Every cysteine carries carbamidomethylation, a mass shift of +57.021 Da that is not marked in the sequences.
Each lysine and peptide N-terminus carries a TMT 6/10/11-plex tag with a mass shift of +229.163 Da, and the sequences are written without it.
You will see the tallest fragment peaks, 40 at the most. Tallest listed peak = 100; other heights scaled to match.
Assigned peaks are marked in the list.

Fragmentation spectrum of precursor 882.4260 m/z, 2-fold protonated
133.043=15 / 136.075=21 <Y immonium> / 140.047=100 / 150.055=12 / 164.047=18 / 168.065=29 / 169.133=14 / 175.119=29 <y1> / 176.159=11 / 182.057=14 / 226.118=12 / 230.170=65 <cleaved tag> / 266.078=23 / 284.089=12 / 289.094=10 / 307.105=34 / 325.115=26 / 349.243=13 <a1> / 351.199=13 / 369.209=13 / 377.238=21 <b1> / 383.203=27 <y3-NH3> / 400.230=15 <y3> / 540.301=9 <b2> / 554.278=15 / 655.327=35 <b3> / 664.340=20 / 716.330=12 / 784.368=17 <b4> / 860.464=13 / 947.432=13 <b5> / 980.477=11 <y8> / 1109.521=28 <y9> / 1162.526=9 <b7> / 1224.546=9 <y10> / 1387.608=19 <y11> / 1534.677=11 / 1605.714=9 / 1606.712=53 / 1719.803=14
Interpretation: FYDEYSQTTPQR (99%)
Mods: only the fixed ones; Elemental formula: C76[13C]4H115N18[15N]O26; Calculated mass: 1762.8365 Da; Error: +0.5 ppm; Backbone bonds with an ion: 8 of 11; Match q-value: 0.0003; Protein match: Dolichyl-diphosphooligosaccharide--protein glycosyltransferase subunit DAD1 (NEMVEDRAFT_v1g191508, A7SMZ2); Position in protein: 14-25; Precursor neutral mass: 1762.837 Da

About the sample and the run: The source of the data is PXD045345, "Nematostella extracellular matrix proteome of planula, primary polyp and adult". The sample material stems from Nematostella vectensis. Recorded for this sample: material: decellularized mesoglea (extracellular matrix). Proteins were digested with trypsin. Analysis was carried out on Q Exactive.